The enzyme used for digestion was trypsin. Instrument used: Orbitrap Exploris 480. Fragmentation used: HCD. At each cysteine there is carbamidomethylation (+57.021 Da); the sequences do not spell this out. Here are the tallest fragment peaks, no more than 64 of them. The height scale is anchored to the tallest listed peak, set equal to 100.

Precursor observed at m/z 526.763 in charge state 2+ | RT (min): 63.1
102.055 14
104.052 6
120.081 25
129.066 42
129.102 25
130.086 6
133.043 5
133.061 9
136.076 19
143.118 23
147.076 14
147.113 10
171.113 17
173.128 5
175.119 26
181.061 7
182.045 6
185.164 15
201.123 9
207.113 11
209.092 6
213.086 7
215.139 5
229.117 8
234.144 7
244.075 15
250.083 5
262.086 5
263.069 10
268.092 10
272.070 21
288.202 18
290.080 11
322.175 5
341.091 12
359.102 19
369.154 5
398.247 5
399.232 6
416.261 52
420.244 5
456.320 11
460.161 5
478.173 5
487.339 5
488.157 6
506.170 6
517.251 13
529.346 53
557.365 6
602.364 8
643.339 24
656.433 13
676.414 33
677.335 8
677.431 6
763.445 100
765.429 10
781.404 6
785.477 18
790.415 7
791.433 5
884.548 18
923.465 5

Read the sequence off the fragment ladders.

Precursor m/z = 526.763, charge = 2+, neutral mass = 1051.511 Da.

y-ion ladder, read starting at the C-terminus, from H2O plus a proton (19.018):
y1 175.119: +156.101 = R
y2 288.202: +113.083 = L/I
y3 416.261: +128.059 = Q
y4 529.346: +113.085 = L/I
y5 676.414: +147.068 = F
y6 763.445: +87.031 = S
Going from the last y ion to the whole peptide (MH+): 289.07 = tentatively C(+57.02) + E, order unknown

Putting the steps together: (289.07 Da)SFLQLR. This is not a full sequence. L = Leu or Ile.

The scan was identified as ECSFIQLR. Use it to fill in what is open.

289.07 Da is EC(cam), whose residues add up to 289.073.
Its calculated mass is 1051.512 Da, and the precursor gives 1051.511.

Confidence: 99%
What each peak is: {"102.055": "a1+", "120.081": "immonium F", "133.043": "immonium C(cam)", "175.119": "y1+", "262.086": "a2+", "272.070": "b2-H2O+", "288.202": "y2+", "290.080": "b2+", "359.102": "b3-H2O+", "398.247": "y3-H2O+", "399.232": "y3-NH3+", "416.261": "y3+", "506.170": "b4-H2O+", "529.346": "y4+", "676.414": "y5+", "763.445": "y6+"}